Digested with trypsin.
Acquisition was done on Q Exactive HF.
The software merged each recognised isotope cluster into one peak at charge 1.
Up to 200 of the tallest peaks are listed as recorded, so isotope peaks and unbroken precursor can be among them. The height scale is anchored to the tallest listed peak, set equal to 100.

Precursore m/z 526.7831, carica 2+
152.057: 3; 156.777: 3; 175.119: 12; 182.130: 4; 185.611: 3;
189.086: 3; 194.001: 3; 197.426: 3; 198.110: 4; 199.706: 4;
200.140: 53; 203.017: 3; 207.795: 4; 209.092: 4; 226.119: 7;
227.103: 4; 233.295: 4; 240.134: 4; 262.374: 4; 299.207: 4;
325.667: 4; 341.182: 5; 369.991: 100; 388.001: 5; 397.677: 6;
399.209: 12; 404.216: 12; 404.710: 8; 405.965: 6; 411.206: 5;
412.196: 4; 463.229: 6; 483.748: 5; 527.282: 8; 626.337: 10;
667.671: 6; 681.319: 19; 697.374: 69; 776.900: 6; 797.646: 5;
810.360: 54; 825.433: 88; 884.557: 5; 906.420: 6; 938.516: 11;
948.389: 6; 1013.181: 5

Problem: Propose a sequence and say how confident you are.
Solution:
#1 NLQAQVSHR: 0.99

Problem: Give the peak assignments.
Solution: y1 175.119, y3 399.209, y5 626.337, y6 697.374, y7 825.433, y8 938.516, y7-H2O²⁺ 404.216, y7-NH3²⁺ 404.710, a2 200.140

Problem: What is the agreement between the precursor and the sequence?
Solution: The mass error is -0.6 ppm, as the calculated m/z is 526.7834.